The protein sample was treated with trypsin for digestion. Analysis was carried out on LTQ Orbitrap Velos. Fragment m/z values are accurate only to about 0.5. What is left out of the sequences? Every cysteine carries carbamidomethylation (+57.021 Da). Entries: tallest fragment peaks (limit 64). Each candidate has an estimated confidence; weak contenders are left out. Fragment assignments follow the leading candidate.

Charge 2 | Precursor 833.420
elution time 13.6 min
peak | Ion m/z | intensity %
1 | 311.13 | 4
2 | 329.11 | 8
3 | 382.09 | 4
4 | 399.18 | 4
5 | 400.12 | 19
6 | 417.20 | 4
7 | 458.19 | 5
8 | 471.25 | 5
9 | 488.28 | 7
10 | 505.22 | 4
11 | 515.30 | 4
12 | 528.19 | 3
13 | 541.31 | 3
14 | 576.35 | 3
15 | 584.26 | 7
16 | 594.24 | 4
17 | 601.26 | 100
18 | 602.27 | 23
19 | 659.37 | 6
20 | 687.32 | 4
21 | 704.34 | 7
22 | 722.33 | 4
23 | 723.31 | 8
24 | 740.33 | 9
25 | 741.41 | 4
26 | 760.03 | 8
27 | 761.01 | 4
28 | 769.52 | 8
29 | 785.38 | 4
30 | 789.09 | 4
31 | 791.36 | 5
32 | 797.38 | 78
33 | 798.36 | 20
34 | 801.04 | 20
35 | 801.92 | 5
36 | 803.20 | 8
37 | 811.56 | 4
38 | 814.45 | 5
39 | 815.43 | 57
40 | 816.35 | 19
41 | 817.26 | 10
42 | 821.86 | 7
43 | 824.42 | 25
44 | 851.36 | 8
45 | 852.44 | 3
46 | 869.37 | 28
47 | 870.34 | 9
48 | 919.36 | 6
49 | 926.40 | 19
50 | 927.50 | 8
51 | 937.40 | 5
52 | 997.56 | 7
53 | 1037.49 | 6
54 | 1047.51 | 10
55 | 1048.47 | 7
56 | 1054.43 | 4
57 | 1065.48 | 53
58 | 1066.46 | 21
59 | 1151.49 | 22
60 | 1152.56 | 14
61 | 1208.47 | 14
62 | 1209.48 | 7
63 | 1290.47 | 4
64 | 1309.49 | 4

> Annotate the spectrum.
{"329.11": "a5", "458.19": "b6", "515.30": "b7", "576.35": "y12++", "594.24": "b8-H2O", "601.26": "y6", "602.27": "y6 iso1", "722.33": "b10-H2O", "723.31": "b10-NH3", "740.33": "b10", "741.41": "b10 iso1", "769.52": "y18++", "797.38": "y8", "798.36": "y8 iso1", "824.42": "precursor-H2O++", "851.36": "b11-H2O", "869.37": "b11", "870.34": "b11 iso1", "926.40": "y9", "927.50": "y9 iso1", "997.56": "y10", "1047.51": "b13-H2O", "1054.43": "y11", "1065.48": "b13", "1066.46": "b13 iso1", "1151.49": "y12", "1152.56": "y12 iso1", "1208.47": "y13", "1209.48": "y13 iso1", "1290.47": "b16"}

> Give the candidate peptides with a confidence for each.
KGGGGTGPGAEPVPGASNR
Est. probability: 99%

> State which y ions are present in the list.
y6, y8, y9, y10, y11, y12, y13 and y18.

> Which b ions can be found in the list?
b6, b7, b10, b11, b13 and b16.

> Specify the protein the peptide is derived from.
Protein unc-119 homolog A (Unc119, Q62885), residues 5 to 23.